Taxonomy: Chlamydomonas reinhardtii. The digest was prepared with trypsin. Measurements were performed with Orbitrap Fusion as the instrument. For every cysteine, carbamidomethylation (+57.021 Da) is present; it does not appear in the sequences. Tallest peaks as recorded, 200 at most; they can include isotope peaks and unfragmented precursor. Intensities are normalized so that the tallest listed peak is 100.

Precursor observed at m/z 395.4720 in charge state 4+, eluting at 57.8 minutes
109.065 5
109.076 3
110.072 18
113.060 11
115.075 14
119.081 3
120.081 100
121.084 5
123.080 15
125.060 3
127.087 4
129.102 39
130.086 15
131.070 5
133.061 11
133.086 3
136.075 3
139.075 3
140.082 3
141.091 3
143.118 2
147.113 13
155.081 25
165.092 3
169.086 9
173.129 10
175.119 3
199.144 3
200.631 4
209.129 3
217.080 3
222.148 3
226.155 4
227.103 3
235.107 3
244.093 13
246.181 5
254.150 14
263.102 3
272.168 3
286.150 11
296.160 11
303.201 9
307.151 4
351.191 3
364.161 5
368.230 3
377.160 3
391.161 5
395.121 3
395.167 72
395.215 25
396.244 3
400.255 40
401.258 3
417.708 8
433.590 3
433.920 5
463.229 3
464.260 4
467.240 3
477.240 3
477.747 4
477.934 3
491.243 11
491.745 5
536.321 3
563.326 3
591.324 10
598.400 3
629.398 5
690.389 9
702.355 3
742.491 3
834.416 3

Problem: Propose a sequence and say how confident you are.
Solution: FDQVKPEHVVPGVK [99%]

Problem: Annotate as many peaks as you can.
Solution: 120.081 [F immonium], 400.255 [y4], 129.102 [y1-H2O], 155.081 [internal-PG], 110.072 [H immonium], 130.086 [y1-NH3], 254.150 [internal-VPG], 147.113 [y1], 244.093 [internal-DQ], 491.243 [b8(2+)], 303.201 [y3], 391.161 [b3], 246.181 [y2], 121.084 [F immonium iso1], 364.161 [internal-PEH], 491.745 [b8(2+) iso1], 127.087 [internal-PG-CO], 226.155 [internal-KP], 200.631 [y4(2+)], 263.102 [b2], 199.144 [internal-VV], 401.258 [y4 iso1], 477.934 [y13(3+)], 368.230 [y7(2+)], 235.107 [a2], 536.321 [y10-H2O(2+)], 463.229 [internal-PEHV], 227.103 [internal-PE]

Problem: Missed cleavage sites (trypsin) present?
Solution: No missed cleavages.

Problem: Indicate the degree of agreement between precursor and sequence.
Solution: Computed m/z 395.4714, giving +1.5 ppm error.

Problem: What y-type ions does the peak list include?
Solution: y1, y2, y3, y4, y7 and y13.